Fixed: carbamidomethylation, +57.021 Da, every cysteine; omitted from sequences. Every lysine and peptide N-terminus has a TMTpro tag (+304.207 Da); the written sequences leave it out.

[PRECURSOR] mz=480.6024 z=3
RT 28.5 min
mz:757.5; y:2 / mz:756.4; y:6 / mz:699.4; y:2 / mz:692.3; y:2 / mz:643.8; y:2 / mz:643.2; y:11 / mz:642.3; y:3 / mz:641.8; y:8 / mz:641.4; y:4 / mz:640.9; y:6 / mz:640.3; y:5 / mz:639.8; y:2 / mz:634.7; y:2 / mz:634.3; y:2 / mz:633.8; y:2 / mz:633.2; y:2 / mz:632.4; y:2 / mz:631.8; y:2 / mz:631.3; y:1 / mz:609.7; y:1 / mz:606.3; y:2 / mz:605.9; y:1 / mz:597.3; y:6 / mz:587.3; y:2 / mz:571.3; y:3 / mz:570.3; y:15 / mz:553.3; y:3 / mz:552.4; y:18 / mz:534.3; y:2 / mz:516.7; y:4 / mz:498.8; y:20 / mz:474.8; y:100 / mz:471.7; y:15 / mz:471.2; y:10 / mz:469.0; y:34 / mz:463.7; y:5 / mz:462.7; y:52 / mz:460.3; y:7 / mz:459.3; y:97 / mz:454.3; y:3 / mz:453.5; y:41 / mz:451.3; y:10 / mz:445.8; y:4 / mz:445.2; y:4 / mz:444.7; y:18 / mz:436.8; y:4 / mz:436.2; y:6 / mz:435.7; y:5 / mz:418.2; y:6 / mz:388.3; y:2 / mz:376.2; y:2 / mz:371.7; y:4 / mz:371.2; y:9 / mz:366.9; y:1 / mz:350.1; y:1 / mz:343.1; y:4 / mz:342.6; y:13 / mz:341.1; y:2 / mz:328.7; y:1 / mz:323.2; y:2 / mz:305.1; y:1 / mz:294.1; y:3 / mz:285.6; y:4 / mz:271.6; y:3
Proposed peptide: AGHNGM(+15.99)TK
Estimated probability: 0.99
Mods: oxidation on M6
Formula: C48[13C]14H104N14[15N]4O18S
Mass error: +0.4 ppm
Share of listed intensity explained: 32%
Backbone bonds with an ion: 5 of 7
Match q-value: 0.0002
Taxon: Streptomyces formicae
Residues whose order the peaks leave open: A1-H3
Annotation:
- 451.3: y1
- 552.4: y2
- 699.4: y3
- 756.4: y4
- 570.3: b3
- 342.6: b4++
- 371.2: b5++
- 444.7: b6++
- 474.8: p-H2O+++
- 553.3: y2 13C
- 571.3: b3 13C
- 757.5: y4 13C

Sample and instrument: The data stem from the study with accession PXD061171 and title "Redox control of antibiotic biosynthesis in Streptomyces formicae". Sample species: Streptomyces formicae. The study examines how the formicamycin biosynthetic gene cluster in Streptomyces formicae is regulated by its pathway-specific regulators, including the redox-sensitive MarR-family repressor ForJ. Whole-cell proteomics compared wild type with a forJ deletion mutant grown on solid medium, using TMT16plex multiplexing with high-pH reversed-phase fractionation. Conditions of this sample: material: whole-cell biomass; medium: SFM agar; time: 5 days growth. Peptides were generated by digestion with trypsin. Tandem mass spectra were obtained on Orbitrap Eclipse by means of CID fragmentation. Fragments were measured at unit resolution, so match them within 0.5 m/z.